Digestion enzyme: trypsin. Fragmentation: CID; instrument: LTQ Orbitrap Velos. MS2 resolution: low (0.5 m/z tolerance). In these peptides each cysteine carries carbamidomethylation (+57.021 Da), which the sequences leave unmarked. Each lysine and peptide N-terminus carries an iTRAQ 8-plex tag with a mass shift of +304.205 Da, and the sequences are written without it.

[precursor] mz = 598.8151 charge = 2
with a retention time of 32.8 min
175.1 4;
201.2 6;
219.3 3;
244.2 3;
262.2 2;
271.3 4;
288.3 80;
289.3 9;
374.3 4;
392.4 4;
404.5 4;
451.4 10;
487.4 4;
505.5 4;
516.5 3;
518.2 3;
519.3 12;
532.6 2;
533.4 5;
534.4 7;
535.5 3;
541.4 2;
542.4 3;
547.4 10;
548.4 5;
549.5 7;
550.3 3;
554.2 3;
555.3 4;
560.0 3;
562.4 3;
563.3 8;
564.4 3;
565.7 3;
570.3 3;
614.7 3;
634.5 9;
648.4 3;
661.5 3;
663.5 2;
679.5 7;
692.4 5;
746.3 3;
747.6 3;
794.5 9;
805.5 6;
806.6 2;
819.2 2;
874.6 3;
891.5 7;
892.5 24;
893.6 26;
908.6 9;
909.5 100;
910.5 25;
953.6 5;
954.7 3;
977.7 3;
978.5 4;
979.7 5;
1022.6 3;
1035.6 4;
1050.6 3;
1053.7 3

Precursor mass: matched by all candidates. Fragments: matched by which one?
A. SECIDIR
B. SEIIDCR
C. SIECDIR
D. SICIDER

Pick C, SIECDIR.

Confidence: 99%
Assigned peaks:
- y1, 175.1
- y2-17, 271.3
- y2, 288.3
- b1, 392.4
- b2-18, 487.4
- b2, 505.5
- y4, 563.3
- y4+i, 564.4
- b3, 634.5
- y5, 692.4
- b4, 794.5
- y6, 805.5
- y6+i, 806.6
- b5-18, 891.5
- b5, 909.5
- b5+i, 910.5
- b6, 1022.6